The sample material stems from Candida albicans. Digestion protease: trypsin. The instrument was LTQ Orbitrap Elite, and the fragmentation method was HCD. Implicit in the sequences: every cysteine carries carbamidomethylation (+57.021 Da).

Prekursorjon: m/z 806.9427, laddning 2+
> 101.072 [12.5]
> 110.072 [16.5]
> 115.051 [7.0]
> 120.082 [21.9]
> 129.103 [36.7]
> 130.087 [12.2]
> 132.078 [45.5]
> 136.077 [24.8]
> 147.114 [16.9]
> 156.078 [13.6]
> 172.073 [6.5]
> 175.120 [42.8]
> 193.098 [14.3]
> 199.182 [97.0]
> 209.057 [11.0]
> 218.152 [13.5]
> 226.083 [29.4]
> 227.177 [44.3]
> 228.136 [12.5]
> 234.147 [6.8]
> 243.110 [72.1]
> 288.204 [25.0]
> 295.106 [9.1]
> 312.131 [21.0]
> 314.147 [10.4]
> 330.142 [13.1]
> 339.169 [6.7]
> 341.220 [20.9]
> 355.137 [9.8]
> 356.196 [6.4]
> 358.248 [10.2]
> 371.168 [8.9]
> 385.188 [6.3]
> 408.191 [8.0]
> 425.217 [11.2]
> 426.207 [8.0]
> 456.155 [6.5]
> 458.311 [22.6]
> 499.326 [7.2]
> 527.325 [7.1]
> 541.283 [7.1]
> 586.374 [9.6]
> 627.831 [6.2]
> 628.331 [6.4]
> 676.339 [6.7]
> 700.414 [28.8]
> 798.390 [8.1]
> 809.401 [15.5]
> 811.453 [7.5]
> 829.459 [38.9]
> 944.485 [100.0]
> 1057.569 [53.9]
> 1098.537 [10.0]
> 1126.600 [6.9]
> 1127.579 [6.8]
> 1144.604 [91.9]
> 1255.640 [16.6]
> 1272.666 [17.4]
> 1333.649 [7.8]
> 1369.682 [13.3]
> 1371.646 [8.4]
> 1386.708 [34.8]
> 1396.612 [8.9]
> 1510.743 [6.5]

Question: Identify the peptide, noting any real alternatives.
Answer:
1. LINQSIDENQGIIR (near certain)

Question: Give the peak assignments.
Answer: 101.072 (imm. Q) | 175.120 (y1) | 199.182 (a2) | 227.177 (b2) | 228.136 (int IN) | 243.110 (int NQ) | 288.204 (y2) | 312.131 (int NQS-H2O) | 330.142 (int NQS) | 341.220 (b3) | 356.196 (int INQ) | 458.311 (y4) | 586.374 (y5) | 627.831 (y11-H2O^2) | 628.331 (y11-H2O^2 iso1) | 700.414 (y6) | 811.453 (y7-H2O) | 829.459 (y7) | 944.485 (y8) | 1057.569 (y9) | 1126.600 (y10-H2O) | 1127.579 (y10-NH3) | 1144.604 (y10) | 1255.640 (y11-NH3) | 1272.666 (y11) | 1369.682 (y12-NH3) | 1386.708 (y12)

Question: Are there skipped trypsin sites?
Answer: No missed sites.

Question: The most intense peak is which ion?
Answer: It is y8 at m/z 944.485: the last 8 residues (DENQGIIR), charge 1+.